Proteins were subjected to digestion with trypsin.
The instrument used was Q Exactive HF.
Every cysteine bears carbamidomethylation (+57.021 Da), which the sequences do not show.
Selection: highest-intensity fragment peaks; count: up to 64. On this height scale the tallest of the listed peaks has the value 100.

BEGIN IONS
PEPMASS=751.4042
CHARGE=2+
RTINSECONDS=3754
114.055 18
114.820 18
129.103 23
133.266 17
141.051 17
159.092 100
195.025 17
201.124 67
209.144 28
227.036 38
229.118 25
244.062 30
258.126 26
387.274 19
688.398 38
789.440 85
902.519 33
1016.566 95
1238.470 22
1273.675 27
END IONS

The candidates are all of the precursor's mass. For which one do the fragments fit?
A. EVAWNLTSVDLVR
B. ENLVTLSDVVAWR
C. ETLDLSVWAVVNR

A. Series b and y, matched ions: 7 for A, 0 for B and 0 for C.

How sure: 99%
Fragment matches:
- 159.092: immonium W
- 201.124: a(2)
- 229.118: b(2)
- 387.274: y(3)
- 688.398: y(6)
- 789.440: y(7)
- 902.519: y(8)
- 1016.566: y(9)
- 1273.675: y(11)